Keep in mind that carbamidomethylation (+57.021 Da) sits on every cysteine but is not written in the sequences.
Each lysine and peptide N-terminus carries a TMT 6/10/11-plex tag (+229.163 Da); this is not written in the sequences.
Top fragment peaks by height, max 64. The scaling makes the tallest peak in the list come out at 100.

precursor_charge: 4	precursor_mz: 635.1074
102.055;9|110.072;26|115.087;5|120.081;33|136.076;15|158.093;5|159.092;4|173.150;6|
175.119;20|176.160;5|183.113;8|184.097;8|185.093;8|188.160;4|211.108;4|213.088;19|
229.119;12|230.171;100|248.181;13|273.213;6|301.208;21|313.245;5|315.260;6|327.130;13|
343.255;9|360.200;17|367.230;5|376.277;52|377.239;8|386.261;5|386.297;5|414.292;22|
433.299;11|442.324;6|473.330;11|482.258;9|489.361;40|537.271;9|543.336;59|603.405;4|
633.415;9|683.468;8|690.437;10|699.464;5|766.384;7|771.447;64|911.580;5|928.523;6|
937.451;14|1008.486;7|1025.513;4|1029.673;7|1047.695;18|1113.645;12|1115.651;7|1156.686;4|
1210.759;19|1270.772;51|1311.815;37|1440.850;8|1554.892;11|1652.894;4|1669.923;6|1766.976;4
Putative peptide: ALELDPDNETYKSNLK, probability 99%
Chemical formula: C104[13C]12H188N23[15N]3O36; Calculated monoisotopic mass: 2536.3993 Da; Mass error: +0.5 ppm; Share of listed intensity explained: 59%; Bonds covered: 14 of 15; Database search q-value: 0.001; Source protein: Small glutamine-rich tetratricopeptide repeat-containing protein alpha (SGTA, O43765); Protein's organism: Homo sapiens; Observed mass: 2536.400 Da
Assignments: 102.06: Imm-E, 136.08: Imm-Y, 185.09: DP-CO internal, 213.09: DP internal, 229.12: LD internal, 230.17: whole tag, 273.21: a1, 301.21: b1, 327.13: PDN internal, 376.28: y1, 386.30: a2, 414.29: b2, 489.36: y2, 543.34: b3, 603.41: y3, 690.44: y4, 771.45: b5, 1047.70: y5, 1210.76: y6, 1311.82: y7, 1440.85: y8, 1554.89: y9, 1652.89: y10-NH3, 1669.92: y10, 1766.98: y11

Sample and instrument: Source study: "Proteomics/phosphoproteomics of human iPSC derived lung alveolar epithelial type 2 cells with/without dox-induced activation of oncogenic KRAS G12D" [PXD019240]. The sample originates from Homo sapiens. Experimental condition: strain: iPSC line with NKX2-1 GFP and SFTPC tdTomato reporters; material: iPSC-derived alveolar epithelial type 2 cells; genotype: doxycycline-inducible KRAS G12D in AAVS1; extract: whole proteome; tmt mix: doxycycline vs vehicle. The protease here was trypsin. Note that the instrument was Q Exactive HF-X. Multiply charged fragments may be listed at their singly charged m/z, since the data were charge-deconvoluted.